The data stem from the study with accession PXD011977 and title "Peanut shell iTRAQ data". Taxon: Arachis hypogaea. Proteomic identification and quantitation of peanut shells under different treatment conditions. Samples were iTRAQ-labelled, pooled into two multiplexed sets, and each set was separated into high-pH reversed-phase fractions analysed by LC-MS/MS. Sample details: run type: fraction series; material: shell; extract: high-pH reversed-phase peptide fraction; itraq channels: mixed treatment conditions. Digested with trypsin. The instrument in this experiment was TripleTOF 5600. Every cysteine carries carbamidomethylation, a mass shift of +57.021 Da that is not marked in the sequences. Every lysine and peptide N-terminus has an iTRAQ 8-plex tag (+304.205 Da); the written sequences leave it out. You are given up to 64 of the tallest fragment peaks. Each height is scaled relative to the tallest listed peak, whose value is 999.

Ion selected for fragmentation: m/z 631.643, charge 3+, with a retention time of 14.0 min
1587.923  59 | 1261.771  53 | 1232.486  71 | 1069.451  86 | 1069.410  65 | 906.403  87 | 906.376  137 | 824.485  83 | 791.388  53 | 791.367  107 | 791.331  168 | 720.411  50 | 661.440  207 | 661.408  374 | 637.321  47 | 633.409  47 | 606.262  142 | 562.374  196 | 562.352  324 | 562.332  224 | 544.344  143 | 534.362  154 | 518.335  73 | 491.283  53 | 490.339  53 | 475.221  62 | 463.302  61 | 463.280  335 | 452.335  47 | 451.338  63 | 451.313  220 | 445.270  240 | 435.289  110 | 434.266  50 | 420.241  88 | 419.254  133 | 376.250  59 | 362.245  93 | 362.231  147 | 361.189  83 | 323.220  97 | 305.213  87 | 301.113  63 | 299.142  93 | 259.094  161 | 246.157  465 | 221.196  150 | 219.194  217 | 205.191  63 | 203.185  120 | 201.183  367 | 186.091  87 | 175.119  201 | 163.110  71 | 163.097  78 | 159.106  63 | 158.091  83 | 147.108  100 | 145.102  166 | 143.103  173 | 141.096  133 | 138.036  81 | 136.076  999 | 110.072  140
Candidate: GTVVYYDGQMNDAR, confident
Calculated monoisotopic mass: 1891.9041 Da; Matched intensity: 50%; Backbone bonds with an ion: 12 of 13; Observed mass: 1891.907 Da; Order not fixed by the main ion series: G8-Q9
Ions assigned: 136.076 is imm Y, 246.157 is y2, 661.408 is b4, 463.280 is b2, 562.352 is b3, 445.270 is b2-18, 175.119 is y1, 791.331 is y7, 534.362 is a3, 362.231 is b1, 544.344 is b3-18, 606.262 is y5, 906.376 is y8, 435.289 is a2, 305.213 is intact tag, 1069.451 is y9, 361.189 is y3, 158.091 is y1-17, 824.485 is b5, 1232.486 is y10, 301.113 is int(DGQ), 475.221 is y4